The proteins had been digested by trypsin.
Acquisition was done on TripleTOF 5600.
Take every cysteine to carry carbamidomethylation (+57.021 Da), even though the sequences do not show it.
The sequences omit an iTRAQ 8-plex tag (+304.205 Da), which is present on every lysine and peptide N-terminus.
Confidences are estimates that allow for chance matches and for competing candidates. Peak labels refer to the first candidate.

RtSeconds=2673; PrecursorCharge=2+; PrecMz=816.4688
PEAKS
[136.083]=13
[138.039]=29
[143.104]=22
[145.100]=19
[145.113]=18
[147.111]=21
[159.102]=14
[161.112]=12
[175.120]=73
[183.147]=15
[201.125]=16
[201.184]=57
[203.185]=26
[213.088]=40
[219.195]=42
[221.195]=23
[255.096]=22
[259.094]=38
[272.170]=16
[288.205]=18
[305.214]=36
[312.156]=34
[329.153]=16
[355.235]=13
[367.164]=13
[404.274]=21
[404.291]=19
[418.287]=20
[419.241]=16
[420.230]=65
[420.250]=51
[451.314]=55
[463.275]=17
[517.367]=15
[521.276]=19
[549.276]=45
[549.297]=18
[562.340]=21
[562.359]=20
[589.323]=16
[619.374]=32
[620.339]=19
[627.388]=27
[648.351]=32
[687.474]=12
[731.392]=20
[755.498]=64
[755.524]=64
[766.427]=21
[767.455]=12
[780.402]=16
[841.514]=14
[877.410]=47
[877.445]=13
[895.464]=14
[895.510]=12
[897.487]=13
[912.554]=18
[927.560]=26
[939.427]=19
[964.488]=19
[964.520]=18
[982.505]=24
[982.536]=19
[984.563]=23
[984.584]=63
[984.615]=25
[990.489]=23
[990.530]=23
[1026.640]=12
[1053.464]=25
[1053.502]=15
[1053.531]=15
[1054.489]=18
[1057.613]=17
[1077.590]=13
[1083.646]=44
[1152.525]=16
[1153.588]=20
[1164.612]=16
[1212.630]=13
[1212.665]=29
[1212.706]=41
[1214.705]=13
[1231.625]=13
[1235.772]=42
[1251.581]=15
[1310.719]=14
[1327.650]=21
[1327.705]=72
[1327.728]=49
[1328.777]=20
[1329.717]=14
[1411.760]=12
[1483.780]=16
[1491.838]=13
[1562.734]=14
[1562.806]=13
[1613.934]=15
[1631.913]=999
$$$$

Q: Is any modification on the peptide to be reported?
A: None to report.

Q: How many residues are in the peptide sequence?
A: 12 residues in total.

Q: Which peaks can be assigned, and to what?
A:
| m/z | ion |
|---|---|
| 175.12 | y1 |
| 288.21 | y2 |
| 755.52 | y6 |
| 927.56 | y8 |
| 984.58 | y9 |
| 1083.65 | y10 |
| 1212.71 | y11 |
| 549.28 | b2 |
| 648.35 | b3 |
| 877.41 | b6 |
| 990.49 | b7 |
| 1231.63 | b9 |
| 1327.71 | b10-NH3 |
| 305.21 | cleaved tag |

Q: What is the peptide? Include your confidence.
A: DEVGGDLLQLIR (99%)

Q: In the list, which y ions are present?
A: y1, y2, y6, y8, y9, y10 and y11.

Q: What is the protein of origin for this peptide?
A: Ornithine cyclodeaminase (Ahy_A09g046137, A0A445BNY0), residues 282 to 293.